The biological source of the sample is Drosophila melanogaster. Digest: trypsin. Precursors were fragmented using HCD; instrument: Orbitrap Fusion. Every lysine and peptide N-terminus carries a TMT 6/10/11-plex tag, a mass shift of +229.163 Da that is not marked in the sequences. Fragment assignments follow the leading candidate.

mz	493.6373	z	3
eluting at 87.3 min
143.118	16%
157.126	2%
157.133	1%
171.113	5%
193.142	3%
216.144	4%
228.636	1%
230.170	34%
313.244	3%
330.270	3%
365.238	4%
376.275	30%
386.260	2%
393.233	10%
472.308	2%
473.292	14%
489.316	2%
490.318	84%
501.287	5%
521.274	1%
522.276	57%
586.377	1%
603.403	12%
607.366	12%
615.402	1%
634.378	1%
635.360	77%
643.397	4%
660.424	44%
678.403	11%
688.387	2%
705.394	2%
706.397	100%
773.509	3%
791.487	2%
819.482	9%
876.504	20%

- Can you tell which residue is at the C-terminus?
  That is lysine (K).

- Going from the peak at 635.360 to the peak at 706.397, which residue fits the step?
  Gap: 71.037 | Match: alanine (A) | Residue mass: 71.037

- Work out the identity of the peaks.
  376.275 is y1 | 490.318 is y2 | 603.403 is y3 | 660.424 is y4 | 773.509 is y5 | 393.233 is b1 | 522.276 is b2 | 635.360 is b3 | 706.397 is b4 | 819.482 is b5 | 876.504 is b6 | 472.308 is y2-H2O | 473.292 is y2-NH3 | 586.377 is y3-NH3 | 643.397 is y4-NH3 | 688.387 is b4-H2O | 365.238 is a1 | 607.366 is a3 | 678.403 is a4 | 791.487 is a5 | 143.118 is int. IG-CO | 171.113 is int. IG | 230.170 is tag ion

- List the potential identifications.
  YELAIGLNK (0.99)

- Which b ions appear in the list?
  b1, b2, b3, b4, b5 and b6.

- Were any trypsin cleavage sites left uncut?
  No site was missed.